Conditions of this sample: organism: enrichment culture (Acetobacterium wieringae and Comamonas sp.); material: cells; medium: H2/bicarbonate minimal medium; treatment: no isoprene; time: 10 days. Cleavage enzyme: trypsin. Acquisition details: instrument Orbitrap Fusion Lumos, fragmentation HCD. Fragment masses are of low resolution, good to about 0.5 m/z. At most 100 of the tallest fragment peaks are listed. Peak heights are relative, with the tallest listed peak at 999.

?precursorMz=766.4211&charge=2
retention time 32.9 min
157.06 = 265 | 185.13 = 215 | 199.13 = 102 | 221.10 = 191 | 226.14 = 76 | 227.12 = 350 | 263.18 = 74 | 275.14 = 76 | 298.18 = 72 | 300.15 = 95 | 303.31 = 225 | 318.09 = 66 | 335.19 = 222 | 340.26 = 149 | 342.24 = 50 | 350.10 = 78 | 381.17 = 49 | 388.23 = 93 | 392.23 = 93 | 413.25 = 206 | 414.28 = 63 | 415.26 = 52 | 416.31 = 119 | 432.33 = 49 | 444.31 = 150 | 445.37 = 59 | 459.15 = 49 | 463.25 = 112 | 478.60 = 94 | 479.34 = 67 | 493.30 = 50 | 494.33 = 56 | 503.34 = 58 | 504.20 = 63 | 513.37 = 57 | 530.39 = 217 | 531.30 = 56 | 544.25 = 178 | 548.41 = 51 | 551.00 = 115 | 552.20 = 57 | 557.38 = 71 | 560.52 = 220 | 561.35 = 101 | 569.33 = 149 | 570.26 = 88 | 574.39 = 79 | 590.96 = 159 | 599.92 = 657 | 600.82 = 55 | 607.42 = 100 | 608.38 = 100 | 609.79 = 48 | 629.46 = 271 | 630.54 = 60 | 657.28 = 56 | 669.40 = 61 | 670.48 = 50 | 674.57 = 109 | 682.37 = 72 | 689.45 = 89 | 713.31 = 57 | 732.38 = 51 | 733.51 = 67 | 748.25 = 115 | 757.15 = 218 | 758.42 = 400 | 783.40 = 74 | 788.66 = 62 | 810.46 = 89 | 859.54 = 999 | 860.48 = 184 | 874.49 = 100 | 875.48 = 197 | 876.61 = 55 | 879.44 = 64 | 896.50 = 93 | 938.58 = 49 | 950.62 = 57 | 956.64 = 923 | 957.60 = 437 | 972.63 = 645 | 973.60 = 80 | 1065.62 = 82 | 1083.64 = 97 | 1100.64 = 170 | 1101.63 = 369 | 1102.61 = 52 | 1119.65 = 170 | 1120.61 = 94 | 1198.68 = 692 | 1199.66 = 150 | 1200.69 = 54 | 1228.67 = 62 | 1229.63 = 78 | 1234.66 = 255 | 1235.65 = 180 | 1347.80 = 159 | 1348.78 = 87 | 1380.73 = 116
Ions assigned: 275.14 -> y2 | 388.23 -> y3 | 503.34 -> y4 | 574.39 -> y5 | 689.45 -> y6 | 859.54 -> y8 | 956.64 -> y9 | 1119.65 -> y10 | 560.52 -> y10++ | 1234.66 -> y11 | 1347.80 -> y12 | 674.57 -> y12++ | 185.13 -> b2 | 298.18 -> b3 | 413.25 -> b4 | 557.38 -> y5-NH3 | 938.58 -> y9-H2O | 1101.63 -> y10-H2O | 157.06 -> a2 | 548.41 -> a5 | 1229.63 -> a12 | 414.28 -> b4 13C | 860.48 -> y8 13C | 957.60 -> y9 13C | 1120.61 -> y10 13C | 1235.65 -> y11 13C | 1348.78 -> y12 13C
Best hit: AILDYPAVDADLKK (prob. 99%)
Modifications: none; Calculated mass: 1530.8294 Da; Observed mass: 1530.828 Da; Order not shown by the fragments: A1-I2, A7-V8